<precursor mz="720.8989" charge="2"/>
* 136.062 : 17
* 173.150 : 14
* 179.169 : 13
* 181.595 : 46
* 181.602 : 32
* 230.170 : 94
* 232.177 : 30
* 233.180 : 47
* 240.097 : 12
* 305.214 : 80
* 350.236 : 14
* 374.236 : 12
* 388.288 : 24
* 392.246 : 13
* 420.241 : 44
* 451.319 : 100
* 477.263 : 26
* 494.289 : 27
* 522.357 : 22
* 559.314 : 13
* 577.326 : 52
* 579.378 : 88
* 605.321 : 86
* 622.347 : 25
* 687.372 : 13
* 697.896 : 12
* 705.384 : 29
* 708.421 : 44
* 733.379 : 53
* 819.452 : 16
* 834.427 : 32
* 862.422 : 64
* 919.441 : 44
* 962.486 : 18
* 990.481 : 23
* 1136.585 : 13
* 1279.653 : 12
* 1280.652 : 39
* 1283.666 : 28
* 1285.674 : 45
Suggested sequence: (tmtpro)-S(fo)GQQEGAK(tmtpro) [80%]
What each peak is: whole tag = 305.21, a1 = 392.25, b1 = 420.24, y1 = 451.32, b2 = 477.26, y2 = 522.36, a3 = 577.33, y3 = 579.38, b3 = 605.32, a4 = 705.38, y4 = 708.42, b4 = 733.38, y5-NH3 = 819.45, a5 = 834.43, b5 = 862.42, b6 = 919.44, a7 = 962.49, b7 = 990.48

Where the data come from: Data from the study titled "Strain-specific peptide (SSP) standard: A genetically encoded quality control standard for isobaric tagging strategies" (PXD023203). This sample is of Mus musculus origin. Conditions of this sample: material: liver; mixed channels: liver from 8 mouse strains (129S1/SvImJ, A/J, C57BL/6J, CAST/EiJ, NOD/ShiLtJ, NZO/HlLtJ, PWK/PhJ, WSB/EiJ). The protein sample was treated with trypsin for digestion. Mass spectrometer: Orbitrap Eclipse. Fragmentation method: HCD.